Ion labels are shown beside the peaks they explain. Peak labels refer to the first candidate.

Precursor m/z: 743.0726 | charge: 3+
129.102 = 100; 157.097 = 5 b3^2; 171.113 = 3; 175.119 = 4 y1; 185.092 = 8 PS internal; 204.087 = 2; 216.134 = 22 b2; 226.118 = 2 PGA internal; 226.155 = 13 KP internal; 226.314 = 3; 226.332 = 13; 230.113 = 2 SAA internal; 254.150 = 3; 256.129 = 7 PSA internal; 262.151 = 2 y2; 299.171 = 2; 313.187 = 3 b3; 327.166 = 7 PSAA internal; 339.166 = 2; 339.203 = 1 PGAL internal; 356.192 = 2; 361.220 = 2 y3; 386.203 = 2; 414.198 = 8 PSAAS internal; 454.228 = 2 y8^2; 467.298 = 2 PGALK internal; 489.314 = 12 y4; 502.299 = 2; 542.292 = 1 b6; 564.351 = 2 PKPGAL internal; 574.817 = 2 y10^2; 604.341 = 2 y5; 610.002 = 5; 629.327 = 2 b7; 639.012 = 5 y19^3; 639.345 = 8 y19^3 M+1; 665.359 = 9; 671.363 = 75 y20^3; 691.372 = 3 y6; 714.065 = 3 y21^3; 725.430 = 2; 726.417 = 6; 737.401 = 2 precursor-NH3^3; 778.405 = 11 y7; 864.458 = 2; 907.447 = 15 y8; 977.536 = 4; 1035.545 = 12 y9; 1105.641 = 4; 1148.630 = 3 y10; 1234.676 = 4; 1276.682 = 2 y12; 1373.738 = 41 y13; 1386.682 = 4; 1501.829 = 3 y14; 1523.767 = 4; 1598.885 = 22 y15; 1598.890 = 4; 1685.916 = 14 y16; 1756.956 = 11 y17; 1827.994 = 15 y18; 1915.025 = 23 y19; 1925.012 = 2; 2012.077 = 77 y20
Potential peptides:
1. SKPSAASPKPGALKESSDKVSR 0.99
Modified residues: none
Calculated monoisotopic mass: 2226.1968 Da
Precursor mass error: -0.4 ppm
Explained intensity: 71%
Bond coverage: 20 of 21
Protein: Microtubule-associated protein 1B (Map1b, P15205)
Protein positions: 2258-2279
Neutral mass: 2226.196 Da
Residues the ladder does not order: G11-A12

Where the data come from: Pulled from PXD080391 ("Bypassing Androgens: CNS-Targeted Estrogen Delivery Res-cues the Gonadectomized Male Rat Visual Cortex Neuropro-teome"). Species of origin: Rattus norvegicus. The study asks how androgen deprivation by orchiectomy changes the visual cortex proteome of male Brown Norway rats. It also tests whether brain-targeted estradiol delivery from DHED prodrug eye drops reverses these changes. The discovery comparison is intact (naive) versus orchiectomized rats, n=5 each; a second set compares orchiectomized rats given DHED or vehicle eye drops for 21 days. Experimental condition: strain: Brown Norway; material: visual cortex; treatment: orchiectomy. The protease here was trypsin. What were the spectra measured on? Orbitrap Exploris 480.